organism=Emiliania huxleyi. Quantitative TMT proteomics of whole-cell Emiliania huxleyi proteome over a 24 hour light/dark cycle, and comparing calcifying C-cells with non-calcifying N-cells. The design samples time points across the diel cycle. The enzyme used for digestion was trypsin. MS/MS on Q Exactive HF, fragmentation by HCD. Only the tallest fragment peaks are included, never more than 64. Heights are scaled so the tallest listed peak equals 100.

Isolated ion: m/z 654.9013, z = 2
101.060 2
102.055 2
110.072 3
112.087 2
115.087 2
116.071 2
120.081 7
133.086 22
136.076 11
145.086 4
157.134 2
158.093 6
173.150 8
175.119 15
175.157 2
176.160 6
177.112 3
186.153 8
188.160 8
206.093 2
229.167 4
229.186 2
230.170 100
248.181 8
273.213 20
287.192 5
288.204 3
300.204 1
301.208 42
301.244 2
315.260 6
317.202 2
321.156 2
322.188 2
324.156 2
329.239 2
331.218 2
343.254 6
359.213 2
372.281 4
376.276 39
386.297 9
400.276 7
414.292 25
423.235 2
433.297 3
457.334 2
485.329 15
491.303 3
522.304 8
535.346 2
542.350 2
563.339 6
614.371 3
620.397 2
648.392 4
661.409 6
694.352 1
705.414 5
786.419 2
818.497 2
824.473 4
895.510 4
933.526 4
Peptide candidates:
  [TMT6plex]-AIAYGLDK[TMT6plex] (confidence 0.50)
  [TMT6plex]-ALAYGLDK[TMT6plex] (confidence 0.50)
Observed mass: 1307.788 Da
Peaks accounted for for the leading candidate: 230.170 = intact tag | 301.208 = b1 | 376.276 = y1 | 414.292 = b2 | 273.213 = a1 | 485.329 = b3 | 136.076 = imm. Y | 386.297 = a2 | 661.409 = y4 | 705.414 = b5 | 648.392 = b4 | 895.510 = y6 | 824.473 = y5 | 933.526 = b7 | 491.303 = y2 | 818.497 = b6 | 620.397 = a4 | 457.334 = a3